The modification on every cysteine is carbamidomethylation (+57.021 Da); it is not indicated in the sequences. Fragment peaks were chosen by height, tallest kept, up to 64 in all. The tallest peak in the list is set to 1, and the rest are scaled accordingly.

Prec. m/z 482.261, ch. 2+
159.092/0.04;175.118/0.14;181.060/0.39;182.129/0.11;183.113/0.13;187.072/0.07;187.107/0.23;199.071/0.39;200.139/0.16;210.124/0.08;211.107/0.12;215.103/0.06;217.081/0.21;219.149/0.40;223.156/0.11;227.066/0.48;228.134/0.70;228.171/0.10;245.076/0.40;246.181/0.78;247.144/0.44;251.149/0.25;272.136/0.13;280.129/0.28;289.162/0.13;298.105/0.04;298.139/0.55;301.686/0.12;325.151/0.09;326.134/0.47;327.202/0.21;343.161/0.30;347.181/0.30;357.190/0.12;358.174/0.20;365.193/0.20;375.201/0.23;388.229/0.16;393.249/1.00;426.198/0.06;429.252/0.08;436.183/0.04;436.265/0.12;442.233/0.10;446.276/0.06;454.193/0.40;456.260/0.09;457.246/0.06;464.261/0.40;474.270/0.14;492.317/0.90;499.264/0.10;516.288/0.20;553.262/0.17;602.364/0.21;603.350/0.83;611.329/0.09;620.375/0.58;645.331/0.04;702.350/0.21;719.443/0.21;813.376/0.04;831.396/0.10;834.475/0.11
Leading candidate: EDVQVFVK [99%]
Species: Pseudomonas aeruginosa
Ion assignments:
393.249  y_3
492.317  y_4
603.350  y_5-NH3
246.181  y_2
228.134  int VQ
620.375  y_5
227.066  b_2-H2O
326.134  b_3-H2O
247.144  int VF
454.193  b_4-H2O
245.076  b_2
219.149  int VF-CO
343.161  int DVQ
375.201  int QVF
187.107  int DV-CO
327.202  int VQV
719.443  y_6
217.081  a_2
553.262  b_5-H2O
200.139  int VQ-CO
474.270  int VQVF
834.475  y_7
228.171  y_2-H2O
215.103  int DV
Probably mixed in: HLNVFEGEQVNR (3+, m/z 481.24): y_1 175.118, b_2 251.149, y_2 289.162, b_3 365.193, y_3 388.229, b_4 464.261, y_4 516.288, b_5 611.329, y_5 645.331, y_6 702.350, y_7 831.396

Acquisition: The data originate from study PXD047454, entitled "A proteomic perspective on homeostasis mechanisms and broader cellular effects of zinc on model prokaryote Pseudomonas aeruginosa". Source species: Pseudomonas aeruginosa PAO1. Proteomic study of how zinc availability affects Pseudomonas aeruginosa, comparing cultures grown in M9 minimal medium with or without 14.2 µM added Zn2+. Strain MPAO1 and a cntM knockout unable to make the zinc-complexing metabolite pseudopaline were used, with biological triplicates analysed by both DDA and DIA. Recorded for this sample: material: cells; medium: M9 minimal medium; time: 16 h (mid-log phase). Protein digestion was performed with trypsin. Source instrument: Q Exactive.